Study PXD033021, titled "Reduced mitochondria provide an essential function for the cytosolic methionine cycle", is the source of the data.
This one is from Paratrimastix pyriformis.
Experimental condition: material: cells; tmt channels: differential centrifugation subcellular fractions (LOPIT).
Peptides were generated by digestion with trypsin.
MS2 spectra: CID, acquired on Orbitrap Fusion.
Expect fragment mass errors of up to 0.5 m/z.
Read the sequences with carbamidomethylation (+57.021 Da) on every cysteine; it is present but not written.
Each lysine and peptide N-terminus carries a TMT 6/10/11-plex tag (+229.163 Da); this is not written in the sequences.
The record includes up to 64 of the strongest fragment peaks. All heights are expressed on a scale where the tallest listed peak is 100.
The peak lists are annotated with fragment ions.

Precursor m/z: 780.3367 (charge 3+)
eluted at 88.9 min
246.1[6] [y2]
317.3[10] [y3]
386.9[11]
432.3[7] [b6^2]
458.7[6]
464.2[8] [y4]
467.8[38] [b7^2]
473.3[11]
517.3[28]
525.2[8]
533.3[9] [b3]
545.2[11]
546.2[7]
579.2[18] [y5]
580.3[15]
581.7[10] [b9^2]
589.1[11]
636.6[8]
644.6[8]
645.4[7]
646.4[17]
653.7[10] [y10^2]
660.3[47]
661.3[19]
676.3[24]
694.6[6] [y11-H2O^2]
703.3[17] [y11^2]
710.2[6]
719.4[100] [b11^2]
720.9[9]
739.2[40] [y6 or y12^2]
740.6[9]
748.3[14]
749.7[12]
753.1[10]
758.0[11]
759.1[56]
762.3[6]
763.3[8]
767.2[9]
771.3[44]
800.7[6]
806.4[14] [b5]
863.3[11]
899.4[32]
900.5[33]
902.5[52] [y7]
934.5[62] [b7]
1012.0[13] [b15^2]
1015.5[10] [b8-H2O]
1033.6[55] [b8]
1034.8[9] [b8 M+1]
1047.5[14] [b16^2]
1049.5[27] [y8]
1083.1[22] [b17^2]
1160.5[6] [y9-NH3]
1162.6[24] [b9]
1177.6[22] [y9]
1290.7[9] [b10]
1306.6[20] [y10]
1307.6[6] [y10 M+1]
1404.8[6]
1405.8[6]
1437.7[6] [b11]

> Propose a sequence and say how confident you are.
1) DTSLCGAVEQM(ox)YCDM(ox)AAR (0.99)

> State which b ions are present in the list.
b3, b5, b6, b7, b8, b9, b10, b11, b15, b16 and b17.